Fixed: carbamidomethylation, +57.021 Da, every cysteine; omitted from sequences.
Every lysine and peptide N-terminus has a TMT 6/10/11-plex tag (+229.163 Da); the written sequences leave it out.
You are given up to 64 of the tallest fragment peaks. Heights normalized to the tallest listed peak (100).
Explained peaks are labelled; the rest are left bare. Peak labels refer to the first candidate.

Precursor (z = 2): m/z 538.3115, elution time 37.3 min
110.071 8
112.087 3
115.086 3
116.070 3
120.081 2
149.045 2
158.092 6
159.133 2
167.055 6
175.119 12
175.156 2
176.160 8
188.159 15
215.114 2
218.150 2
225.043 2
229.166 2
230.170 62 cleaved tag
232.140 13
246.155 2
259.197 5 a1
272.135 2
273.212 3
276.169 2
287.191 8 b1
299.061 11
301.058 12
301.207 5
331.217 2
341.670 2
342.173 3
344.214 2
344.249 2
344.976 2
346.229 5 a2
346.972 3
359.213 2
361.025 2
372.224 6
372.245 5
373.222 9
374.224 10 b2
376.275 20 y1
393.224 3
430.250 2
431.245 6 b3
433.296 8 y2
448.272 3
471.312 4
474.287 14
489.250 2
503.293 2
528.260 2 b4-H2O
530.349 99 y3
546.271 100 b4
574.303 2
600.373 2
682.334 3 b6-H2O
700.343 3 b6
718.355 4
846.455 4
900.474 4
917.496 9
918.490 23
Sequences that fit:
* GSGDPGK (99%)
PTMs: only the fixed ones
Molecular formula: C40[13C]8H80N10[15N]2O15
Calculated mass: 1074.6075 Da
Explained intensity: 57%
Bond coverage: 6 of 6
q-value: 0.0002
Protein match: Transcription factor Sp1 (SP1, P08047)
Residues: 616-622
Taxon: Homo sapiens
Order not fixed by the main ion series: none

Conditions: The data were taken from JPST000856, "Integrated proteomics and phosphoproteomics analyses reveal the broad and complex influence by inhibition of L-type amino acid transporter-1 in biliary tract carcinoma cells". The analysed material came from Homo sapiens. The sample was digested using trypsin. The spectra were recorded on Q Exactive.